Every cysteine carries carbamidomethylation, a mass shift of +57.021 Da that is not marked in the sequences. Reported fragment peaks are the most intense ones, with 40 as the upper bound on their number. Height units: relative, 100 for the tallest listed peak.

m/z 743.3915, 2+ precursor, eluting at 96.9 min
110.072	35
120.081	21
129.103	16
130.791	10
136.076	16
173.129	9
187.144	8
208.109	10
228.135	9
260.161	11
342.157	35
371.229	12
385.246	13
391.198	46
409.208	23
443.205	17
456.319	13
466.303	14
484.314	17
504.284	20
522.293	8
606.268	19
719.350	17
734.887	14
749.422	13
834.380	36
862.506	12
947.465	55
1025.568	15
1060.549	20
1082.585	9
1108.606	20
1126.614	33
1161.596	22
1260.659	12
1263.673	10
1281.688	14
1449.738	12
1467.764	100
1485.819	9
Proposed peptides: {"QPVTLLDIYTHW": "99%"}
Chemical formula: C71H104N16O19
Calculated mass: 1484.7664 Da
Mass error: +1.4 ppm
Share of listed intensity explained: 52%
Bond coverage: 10 of 11
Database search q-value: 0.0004
Protein match: Treacle protein (TCOF1, Q13428)
Residues: 42-53
Order not shown by the fragments: Q1-P2
Peak identities: {"imm. H": 110.072, "imm. Y": 136.076, "b2-H2O": 208.109, "y2": 342.157, "b4-NH3": 409.208, "y3": 443.205, "b5-NH3": 522.293, "y4": 606.268, "y5": 719.350, "b7-H2O": 749.422, "y6": 834.380, "b8-H2O": 862.506, "y7": 947.465, "b9-H2O": 1025.568, "y8": 1060.549, "b10-H2O": 1126.614, "y9": 1161.596, "y10": 1260.659, "b11-H2O": 1263.673, "b11": 1281.688}

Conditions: Biological source: Homo sapiens. Experimental condition: strain: Fibro-iPSC; material: cells; treatment: interferon gamma; dose: 40 ng/mL; time: 72 hours; extract: MHC class I immunoprecipitation (W6/32). No digest: the peptides were measured without adding a protease. The instrument was Q Exactive HF.